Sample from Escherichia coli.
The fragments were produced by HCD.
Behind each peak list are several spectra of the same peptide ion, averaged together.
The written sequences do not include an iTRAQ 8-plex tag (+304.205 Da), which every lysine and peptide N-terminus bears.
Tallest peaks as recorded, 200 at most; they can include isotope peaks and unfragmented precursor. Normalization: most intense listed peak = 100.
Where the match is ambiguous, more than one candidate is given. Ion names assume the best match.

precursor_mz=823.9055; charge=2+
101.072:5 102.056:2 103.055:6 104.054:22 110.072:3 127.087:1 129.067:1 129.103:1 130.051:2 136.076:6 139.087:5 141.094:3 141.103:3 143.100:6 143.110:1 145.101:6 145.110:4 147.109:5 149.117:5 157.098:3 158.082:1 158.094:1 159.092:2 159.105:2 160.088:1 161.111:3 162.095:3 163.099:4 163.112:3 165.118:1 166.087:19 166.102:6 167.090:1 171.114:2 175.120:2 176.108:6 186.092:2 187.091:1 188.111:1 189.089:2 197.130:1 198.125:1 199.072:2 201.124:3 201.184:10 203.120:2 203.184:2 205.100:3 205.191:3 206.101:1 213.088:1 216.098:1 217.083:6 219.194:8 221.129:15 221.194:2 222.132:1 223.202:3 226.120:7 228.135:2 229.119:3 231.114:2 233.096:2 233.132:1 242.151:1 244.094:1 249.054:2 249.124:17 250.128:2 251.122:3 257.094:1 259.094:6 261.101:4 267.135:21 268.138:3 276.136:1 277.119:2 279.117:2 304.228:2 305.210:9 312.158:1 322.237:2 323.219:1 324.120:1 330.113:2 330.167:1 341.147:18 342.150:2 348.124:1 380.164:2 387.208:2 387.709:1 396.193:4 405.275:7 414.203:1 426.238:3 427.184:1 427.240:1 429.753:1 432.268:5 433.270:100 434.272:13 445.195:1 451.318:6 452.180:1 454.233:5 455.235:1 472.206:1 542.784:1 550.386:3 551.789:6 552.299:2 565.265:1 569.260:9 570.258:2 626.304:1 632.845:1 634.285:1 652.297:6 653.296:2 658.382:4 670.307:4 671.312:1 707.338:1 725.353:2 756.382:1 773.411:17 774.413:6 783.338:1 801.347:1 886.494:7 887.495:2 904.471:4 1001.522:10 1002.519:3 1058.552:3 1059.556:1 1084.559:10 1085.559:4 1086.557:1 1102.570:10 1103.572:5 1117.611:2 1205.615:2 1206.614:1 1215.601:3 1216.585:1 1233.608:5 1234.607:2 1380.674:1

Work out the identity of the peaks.
166.087 (y1) | 267.135 (y2) | 414.203 (y3) | 433.270 (b1) | 658.382 (b3) | 773.411 (b4) | 886.494 (b5) | 1001.522 (b6) | 1102.570 (b7) | 1233.608 (b8) | 1380.674 (b9) | 249.124 (y2-H2O) | 396.193 (y3-H2O) | 756.382 (b4-NH3) | 1084.559 (b7-H2O) | 1215.601 (b8-H2O) | 1216.585 (b8-NH3) | 405.275 (a1) | 1205.615 (a8) | 189.089 (DT-CO internal) | 198.125 (PQ-CO internal) | 199.072 (DT-H2O internal) | 201.124 (DI-CO internal) | 205.100 (TM-CO internal) | 216.098 (QD-CO internal) | 217.083 (DT internal) | 226.120 (PQ internal) | 229.119 (DI internal) | 233.096 (TM internal) | 244.094 (QD internal) | 251.122 (MF-CO internal) | 279.117 (MF internal) | 312.158 (IDT-H2O internal) | 330.113 (DTM-H2O internal) | 330.167 (IDT internal) | 341.147 (PQD internal) | 348.124 (DTM internal) | 380.164 (TMF internal) | 445.195 (DIDT internal) | 454.233 (PQDI internal) | 472.206 (QDID internal) | 569.260 (PQDID internal) | 670.307 (PQDIDT internal) | 101.072 (immonium Q) | 104.054 (immonium M) | 305.210 (cleaved tag) | 167.090 (y1 13C) | 206.101 (TM-CO internal 13C) | 250.128 (y2-H2O 13C) | 268.138 (y2 13C) | 342.150 (PQD internal 13C) | 434.272 (b1 13C) | 455.235 (PQDI internal 13C) | 570.258 (PQDID internal 13C) | 671.312 (PQDIDT internal 13C) | 774.413 (b4 13C) | 887.495 (b5 13C) | 1002.519 (b6 13C) | 1085.559 (b7-H2O 13C) | 1086.557 (b7-H2O 13C2) | 1103.572 (b7 13C) | 1206.614 (a8 13C) | 1234.607 (b8 13C)

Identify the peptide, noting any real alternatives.
QPQDIDTMFTF
Est. probability: 0.99